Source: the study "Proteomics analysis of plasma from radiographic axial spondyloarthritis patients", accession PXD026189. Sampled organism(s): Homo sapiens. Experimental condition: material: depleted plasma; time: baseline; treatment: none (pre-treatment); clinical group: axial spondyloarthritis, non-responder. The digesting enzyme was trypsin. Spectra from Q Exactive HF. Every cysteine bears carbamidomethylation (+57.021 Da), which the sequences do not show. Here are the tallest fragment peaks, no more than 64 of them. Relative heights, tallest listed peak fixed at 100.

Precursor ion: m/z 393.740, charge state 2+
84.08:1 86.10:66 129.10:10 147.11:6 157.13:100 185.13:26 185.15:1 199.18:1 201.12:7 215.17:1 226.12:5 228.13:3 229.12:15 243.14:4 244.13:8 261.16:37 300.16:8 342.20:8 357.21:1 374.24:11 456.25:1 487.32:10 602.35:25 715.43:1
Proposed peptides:
1. ALDLINK, probability 0.99
Modified residues: none; Chemical formula: C35H63N9O11; Monoisotopic mass: 785.4647 Da; Backbone bonds with an ion: 6 of 6; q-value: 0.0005; Protein: Histidine-rich glycoprotein (HRG, P04196); Position in protein: 34-40; Protein's organism: Homo sapiens; Neutral mass: 785.465 Da
Fragment assignments:
| m/z | ion |
|---|---|
| 84.08 | imm K-NH3 |
| 86.10 | imm L/I |
| 129.10 | y_1-H2O |
| 147.11 | y_1 |
| 157.13 | a_2 |
| 185.13 | b_2 |
| 201.12 | int(LD-CO) |
| 228.13 | int(IN) |
| 229.12 | int(LD) |
| 243.14 | y_2-H2O |
| 244.13 | y_2-NH3 |
| 261.16 | y_2 |
| 300.16 | b_3 |
| 342.20 | int(LDL) |
| 357.21 | y_3-NH3 |
| 374.24 | y_3 |
| 487.32 | y_4 |
| 602.35 | y_5 |
| 715.43 | y_6 |